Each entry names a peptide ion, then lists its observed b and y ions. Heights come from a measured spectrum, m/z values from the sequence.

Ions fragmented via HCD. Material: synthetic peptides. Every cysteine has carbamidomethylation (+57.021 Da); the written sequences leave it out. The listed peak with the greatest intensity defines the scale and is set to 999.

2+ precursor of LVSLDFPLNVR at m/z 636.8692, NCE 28
175.119, 68 = y1 | 213.160, 554 = b2 | 300.192, 245 = b3 | 388.230, 39 = y3 | 528.303, 86 = b5 | 530.793, 45 = y9(2+) | 598.367, 661 = y5 | 675.371, 66 = b6 |
745.436, 423 = y6 | 772.424, 70 = b7 | 860.462, 610 = y7 | 973.547, 159 = y8 | 1060.579, 999 = y9

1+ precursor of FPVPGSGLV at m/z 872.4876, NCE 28
231.170, 2 = y2 | 245.128, 48 = b2 | 288.192, 1 = y3 | 344.197, 32 = b3 | 375.224, 6 = y4 | 432.245, 6 = y5 | 441.250, 13 = b4 | 498.271, 16 = b5 |
529.298, 999 = y6 | 585.303, 21 = b6 | 628.366, 52 = y7 | 642.325, 19 = b7 | 725.419, 26 = y8 | 755.409, 70 = b8

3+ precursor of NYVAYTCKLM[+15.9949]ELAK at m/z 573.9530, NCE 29
147.113, 173 = y1 | 218.150, 122 = y2 | 278.114, 315 = b2 | 331.234, 51 = y3 | 377.182, 215 = b3 | 448.219, 13 = b4 | 460.277, 40 = y4 | 504.764, 101 = y8(2+) |
555.288, 404 = y9(2+) | 557.273, 19 = b9(2+) | 607.312, 70 = y5 | 636.820, 392 = y10(2+) | 672.339, 999 = y11(2+) | 720.396, 116 = y6 | 721.873, 741 = y12(2+) | 803.404, 114 = y13(2+) |
848.491, 84 = y7 | 1008.522, 107 = y8 | 1109.569, 84 = y9 | 1272.633, 37 = y10

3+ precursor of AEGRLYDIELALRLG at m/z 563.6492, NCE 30
189.123, 56 = y2 | 201.087, 97 = b2 | 265.176, 21 = y5(2+) | 321.719, 52 = y6(2+) | 345.224, 97 = y3 | 403.196, 120 = b7(2+) | 414.210, 33 = b4 | 458.309, 460 = y4 |
459.738, 71 = b8(2+) | 524.259, 70 = b9(2+) | 527.294, 29 = b5 | 529.346, 999 = y5 | 580.801, 28 = b10(2+) | 642.430, 774 = y6 | 690.357, 72 = b6 | 744.930, 152 = y13(2+) |
750.912, 61 = b13(2+) | 771.472, 417 = y7 | 805.384, 759 = b7 | 809.452, 109 = y14(2+) | 918.468, 320 = b8 | 1047.510, 437 = b9